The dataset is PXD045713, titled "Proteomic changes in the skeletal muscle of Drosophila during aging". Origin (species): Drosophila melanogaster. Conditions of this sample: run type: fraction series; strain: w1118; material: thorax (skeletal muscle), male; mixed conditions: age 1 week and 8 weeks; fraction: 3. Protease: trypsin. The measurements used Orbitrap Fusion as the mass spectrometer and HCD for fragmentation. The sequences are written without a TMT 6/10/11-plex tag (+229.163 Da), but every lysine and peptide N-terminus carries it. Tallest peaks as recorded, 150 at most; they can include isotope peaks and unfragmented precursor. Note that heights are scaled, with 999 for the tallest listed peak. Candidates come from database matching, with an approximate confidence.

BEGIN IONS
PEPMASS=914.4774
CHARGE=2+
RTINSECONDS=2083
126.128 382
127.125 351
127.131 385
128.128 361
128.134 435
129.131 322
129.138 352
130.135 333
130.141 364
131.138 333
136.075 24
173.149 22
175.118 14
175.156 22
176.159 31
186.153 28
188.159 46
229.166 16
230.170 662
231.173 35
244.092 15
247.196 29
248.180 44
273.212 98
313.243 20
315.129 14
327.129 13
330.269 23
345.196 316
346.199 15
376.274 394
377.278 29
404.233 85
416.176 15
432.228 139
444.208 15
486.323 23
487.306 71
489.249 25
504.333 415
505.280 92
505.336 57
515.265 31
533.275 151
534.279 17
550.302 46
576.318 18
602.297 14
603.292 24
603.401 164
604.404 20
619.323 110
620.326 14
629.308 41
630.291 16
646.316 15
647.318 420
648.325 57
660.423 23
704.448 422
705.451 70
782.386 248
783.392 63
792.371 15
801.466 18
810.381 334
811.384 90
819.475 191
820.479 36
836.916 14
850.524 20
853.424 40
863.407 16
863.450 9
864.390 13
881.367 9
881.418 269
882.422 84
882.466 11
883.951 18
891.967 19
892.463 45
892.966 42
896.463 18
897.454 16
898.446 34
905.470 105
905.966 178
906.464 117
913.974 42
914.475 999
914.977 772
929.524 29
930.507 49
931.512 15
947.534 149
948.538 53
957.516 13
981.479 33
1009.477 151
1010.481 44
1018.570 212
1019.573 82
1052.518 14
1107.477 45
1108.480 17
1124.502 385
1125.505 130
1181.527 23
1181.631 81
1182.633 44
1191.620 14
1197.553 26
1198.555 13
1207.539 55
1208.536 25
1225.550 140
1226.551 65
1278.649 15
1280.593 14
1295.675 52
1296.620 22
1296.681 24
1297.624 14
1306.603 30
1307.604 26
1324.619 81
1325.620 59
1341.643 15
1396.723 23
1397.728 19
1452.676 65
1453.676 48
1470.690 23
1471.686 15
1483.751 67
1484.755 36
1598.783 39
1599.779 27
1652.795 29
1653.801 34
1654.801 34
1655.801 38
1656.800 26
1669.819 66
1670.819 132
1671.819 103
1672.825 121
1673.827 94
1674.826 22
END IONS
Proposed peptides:
* DSTNYAQDTVQK | 99%
Calculated mass: 1826.9416 Da
Precursor mass error: -0.7 ppm
Intensity explained: 88%
Bonds covered: 11 of 11
From protein: Protein Obscurin (Obsc, A8DYP0)
Location: 837-848
Species: Drosophila melanogaster
Neutral mass: 1826.940 Da
Residues the ladder does not order: none
Matched peaks:
126.128: tag reporter
127.125: tag reporter
127.131: tag reporter
128.128: tag reporter
128.134: tag reporter
129.131: tag reporter
129.138: tag reporter
130.135: tag reporter
130.141: tag reporter
131.138: tag reporter
136.075: imm(Y)
230.170: intact tag
231.173: intact tag M+1
244.092: internal-QD
315.129: internal-AQD
345.196: b1
346.199: b1 M+1
376.274: y1
377.278: y1 M+1
404.233: a2
416.176: internal-AQDT
432.228: b2
444.208: internal-QDTV
486.323: y2-H2O
487.306: y2-NH3
504.333: y2
505.280: a3
505.336: y2 M+1
515.265: b3-H2O
533.275: b3
534.279: b3 M+1
603.401: y3
604.404: y3 M+1
619.323: a4
620.326: a4 M+1
629.308: b4-H2O
630.291: b4-NH3
647.318: b4
648.325: b4 M+1
704.448: y4
705.451: y4 M+1
782.386: a5
783.392: a5 M+1
792.371: b5-H2O
801.466: y5-H2O
810.381: b5
811.384: b5 M+1
819.475: y5
820.479: y5 M+1
853.424: a6
863.407: b6-H2O
864.390: b6-NH3
881.418: b6
882.422: b6 M+1
905.470: prec-H2O++
905.966: prec-NH3++
906.464: prec-NH3++ M+1
914.475: prec++
914.977: prec++ M+1
929.524: y6-H2O
930.507: y6-NH3
931.512: y6-NH3 M+1
947.534: y6
948.538: y6 M+1
981.479: a7
1009.477: b7
1010.481: b7 M+1
1018.570: y7
1019.573: y7 M+1
1107.477: b8-NH3
1108.480: b8-NH3 M+1
1124.502: b8
1125.505: b8 M+1
1181.631: y8
1182.633: y8 M+1
1197.553: a9
1198.555: a9 M+1
1207.539: b9-H2O
1208.536: b9-H2O M+1
1225.550: b9
1226.551: b9 M+1
1278.649: y9-NH3
1295.675: y9
1296.620: a10
1296.681: y9 M+1
1297.624: a10 M+1
1306.603: b10-H2O
1307.604: b10-H2O M+1
1324.619: b10
1325.620: b10 M+1
1396.723: y10
1397.728: y10 M+1
1452.676: b11
1453.676: b11 M+1
1483.751: y11
1484.755: y11 M+1